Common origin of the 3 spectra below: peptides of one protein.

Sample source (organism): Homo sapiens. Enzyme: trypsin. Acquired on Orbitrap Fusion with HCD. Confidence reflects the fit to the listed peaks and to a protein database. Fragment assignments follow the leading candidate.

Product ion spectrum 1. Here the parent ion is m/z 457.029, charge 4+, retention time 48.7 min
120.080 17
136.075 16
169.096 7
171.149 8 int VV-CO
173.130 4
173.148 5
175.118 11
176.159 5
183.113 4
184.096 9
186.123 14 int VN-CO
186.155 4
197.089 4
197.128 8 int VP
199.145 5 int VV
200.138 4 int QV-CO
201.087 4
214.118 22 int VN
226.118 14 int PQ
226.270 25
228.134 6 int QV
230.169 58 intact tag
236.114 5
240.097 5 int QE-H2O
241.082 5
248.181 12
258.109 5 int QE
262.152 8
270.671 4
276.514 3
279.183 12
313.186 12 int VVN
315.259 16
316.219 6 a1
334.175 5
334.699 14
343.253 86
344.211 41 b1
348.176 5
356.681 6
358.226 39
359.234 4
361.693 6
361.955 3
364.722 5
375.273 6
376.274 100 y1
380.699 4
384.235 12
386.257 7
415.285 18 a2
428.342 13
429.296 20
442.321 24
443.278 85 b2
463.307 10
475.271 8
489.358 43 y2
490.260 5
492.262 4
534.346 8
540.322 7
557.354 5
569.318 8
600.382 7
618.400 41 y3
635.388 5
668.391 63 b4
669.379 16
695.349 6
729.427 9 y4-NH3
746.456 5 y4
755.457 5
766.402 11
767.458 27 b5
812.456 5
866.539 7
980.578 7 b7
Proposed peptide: [TMT6plex]-NVPQVVNVQELK[TMT6plex], very strong, 99%

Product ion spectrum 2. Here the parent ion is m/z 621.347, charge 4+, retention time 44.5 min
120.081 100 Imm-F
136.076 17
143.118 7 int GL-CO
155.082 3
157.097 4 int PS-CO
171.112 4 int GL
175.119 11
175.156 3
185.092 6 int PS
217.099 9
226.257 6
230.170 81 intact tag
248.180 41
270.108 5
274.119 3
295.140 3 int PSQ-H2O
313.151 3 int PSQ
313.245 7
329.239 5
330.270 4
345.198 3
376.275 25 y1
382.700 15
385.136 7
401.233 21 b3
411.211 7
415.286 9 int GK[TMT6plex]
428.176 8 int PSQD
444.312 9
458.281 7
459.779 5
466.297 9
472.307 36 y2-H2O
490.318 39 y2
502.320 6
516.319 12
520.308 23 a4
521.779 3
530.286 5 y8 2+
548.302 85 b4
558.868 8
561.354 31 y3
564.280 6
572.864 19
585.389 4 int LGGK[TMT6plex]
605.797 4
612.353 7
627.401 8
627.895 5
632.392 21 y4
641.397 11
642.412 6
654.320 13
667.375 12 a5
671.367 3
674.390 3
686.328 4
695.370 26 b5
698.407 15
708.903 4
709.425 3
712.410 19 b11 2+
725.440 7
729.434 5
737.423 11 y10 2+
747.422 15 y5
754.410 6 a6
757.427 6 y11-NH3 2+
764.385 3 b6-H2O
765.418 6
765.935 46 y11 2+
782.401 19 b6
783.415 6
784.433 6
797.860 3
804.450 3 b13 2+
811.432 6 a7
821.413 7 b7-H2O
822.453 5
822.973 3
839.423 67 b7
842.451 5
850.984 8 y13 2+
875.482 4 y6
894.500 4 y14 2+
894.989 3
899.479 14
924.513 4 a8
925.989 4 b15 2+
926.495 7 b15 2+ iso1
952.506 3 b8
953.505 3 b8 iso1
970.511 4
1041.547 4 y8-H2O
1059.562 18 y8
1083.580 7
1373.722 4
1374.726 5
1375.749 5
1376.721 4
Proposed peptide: [TMT6plex]-GGGFFSGLGGK[TMT6plex]PSQDAANK[TMT6plex], very strong, 99%

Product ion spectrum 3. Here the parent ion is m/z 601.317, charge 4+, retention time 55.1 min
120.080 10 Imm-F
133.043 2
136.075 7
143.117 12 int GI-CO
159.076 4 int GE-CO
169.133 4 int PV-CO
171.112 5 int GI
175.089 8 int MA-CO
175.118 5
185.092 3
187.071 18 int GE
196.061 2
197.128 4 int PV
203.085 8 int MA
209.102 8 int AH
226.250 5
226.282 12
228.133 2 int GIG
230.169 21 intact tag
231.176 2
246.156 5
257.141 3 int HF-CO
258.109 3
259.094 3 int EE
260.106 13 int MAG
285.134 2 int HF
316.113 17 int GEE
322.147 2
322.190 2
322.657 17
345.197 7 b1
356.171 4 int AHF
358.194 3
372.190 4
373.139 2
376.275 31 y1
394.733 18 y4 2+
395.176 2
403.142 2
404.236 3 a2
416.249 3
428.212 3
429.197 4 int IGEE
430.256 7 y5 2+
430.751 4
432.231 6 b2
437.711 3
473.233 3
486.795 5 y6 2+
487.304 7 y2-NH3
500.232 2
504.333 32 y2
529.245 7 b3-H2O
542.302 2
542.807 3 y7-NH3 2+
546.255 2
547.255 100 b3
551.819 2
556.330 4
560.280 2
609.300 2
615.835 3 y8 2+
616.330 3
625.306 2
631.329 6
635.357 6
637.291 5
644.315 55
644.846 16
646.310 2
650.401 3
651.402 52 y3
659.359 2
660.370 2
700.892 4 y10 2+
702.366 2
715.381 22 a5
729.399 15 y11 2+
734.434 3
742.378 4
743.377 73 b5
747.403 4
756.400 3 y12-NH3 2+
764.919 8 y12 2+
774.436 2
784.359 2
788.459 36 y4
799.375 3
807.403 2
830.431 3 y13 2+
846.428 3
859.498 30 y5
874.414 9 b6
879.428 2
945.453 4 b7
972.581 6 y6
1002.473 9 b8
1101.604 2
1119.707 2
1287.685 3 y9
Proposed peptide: [TMT6plex]-DSDPVMAGIGEEIAHFQK[TMT6plex], very strong, 99%

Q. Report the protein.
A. Nuclear pore complex protein Nup214 (NUP214, P35658).